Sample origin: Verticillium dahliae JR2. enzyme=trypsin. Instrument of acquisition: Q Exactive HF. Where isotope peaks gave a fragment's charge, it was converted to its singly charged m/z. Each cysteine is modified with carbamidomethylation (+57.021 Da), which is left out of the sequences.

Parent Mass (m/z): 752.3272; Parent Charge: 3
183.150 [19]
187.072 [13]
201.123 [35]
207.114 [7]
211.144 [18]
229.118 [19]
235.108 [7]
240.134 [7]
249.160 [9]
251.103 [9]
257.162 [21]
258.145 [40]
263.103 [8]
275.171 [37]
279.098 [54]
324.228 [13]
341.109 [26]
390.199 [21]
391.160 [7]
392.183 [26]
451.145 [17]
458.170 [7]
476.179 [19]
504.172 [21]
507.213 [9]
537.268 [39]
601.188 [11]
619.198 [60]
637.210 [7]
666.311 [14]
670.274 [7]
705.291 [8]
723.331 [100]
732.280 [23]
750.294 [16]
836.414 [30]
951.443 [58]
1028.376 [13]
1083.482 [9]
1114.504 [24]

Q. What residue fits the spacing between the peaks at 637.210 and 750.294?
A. The match is leucine or isoleucine (L/I): gap 113.084, residue mass 113.084.

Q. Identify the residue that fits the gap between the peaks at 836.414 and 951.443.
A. The residue matching the gap of 115.029 is aspartate (D), residue mass 115.027.

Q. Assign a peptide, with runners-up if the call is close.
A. EGN[+0.9840]GYDIYDLYDLGEFDQK - strong, 95%

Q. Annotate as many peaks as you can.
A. y2 = 275.171 | y3 = 390.199 | y4 = 537.268 | y5 = 666.311 | y6 = 723.331 | y7 = 836.414 | y8 = 951.443 | y9 = 1114.504 | b2 = 187.072 | b6 = 637.210 | b7 = 750.294 | b9 = 1028.376 | y2-H2O = 257.162 | y2-NH3 = 258.145 | b4-H2O = 341.109 | b5-H2O = 504.172 | b6-H2O = 619.198 | b7-H2O = 732.280 | internal-DI-CO = 201.123 | internal-DI = 229.118 | internal-FD-CO = 235.108 | internal-YD-CO = 251.103 | internal-FD = 263.103 | internal-YD = 279.098 | internal-FDQ = 391.160 | internal-YDI = 392.183 | internal-N[+0.9840]GYD = 451.145 | internal-DIYD = 507.213